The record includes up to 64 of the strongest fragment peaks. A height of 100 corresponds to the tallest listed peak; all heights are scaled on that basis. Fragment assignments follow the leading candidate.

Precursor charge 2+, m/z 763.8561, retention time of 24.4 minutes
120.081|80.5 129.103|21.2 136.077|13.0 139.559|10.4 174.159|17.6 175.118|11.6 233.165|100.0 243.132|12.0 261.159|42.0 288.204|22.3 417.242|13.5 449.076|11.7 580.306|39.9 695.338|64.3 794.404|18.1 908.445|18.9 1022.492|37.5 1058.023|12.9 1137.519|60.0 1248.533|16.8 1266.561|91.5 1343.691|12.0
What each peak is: 233.165 is a2, 1266.561 is y10, 120.081 is Imm-F, 695.338 is y5, 1137.519 is y9, 261.159 is b2, 580.306 is y4, 1022.492 is y8, 288.204 is y2, 908.445 is y7, 794.404 is y6, 1248.533 is y10-H2O, 417.242 is y3, 136.077 is Imm-Y, 243.132 is LE internal, 175.118 is y1
Top candidate: FLEDNNVDYELR, probability 99%
Elemental formula: C67H99N17O24
Explained intensity: 88%
Bond coverage: 10 of 11
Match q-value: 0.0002
Source protein: Arsenate reductase family protein (CPZ25_012495, A0A4P9CBA6)
Residues: 20-31
Species: Eubacterium maltosivorans

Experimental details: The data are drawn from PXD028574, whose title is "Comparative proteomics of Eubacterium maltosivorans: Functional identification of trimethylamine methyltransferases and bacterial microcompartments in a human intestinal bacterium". The biological source of the sample is Eubacterium maltosivorans. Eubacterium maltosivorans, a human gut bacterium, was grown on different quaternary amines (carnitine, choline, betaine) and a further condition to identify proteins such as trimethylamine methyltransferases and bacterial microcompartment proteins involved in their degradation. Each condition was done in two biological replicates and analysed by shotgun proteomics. Proteolysis was carried out with trypsin. Mass spectrometer: Orbitrap Exploris 480. Fragmentation method: HCD.